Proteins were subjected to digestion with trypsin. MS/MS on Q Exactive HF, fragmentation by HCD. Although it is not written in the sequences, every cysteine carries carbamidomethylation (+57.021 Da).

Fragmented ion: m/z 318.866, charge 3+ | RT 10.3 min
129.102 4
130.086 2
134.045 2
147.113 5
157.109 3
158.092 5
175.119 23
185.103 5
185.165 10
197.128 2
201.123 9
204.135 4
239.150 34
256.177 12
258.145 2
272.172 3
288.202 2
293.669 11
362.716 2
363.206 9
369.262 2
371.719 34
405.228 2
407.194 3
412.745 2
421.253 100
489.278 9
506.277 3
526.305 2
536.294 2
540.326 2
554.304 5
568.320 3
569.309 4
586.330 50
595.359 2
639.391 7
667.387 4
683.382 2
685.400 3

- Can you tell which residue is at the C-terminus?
  That is arginine (R).

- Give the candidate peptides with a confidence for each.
  1. IRVPLGGSR (prob. 0.99)

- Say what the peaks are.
  y1-H2O = 157.11 | y1-NH3 = 158.09 | y1 = 175.12 | internal VP = 197.13 | internal RV = 256.18 | y6^2 = 293.67 | b3 = 369.26 | y8-NH3^2 = 412.75 | y8^2 = 421.25 | y5 = 489.28 | y6-H2O = 568.32 | y6-NH3 = 569.31 | y6 = 586.33 | y7-H2O = 667.39 | y7 = 685.40

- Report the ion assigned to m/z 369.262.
  m/z 369.262 is due to b3, that is, the first 3 residues (IRV), charge 1+.

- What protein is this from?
  ADP-ribosylation factor-like protein 4D (ARL4D, P49703), residues 60 to 68.

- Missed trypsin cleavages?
  Yes; the enzyme missed 1, after R2.

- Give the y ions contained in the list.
  y1, y5, y6, y7 and y8.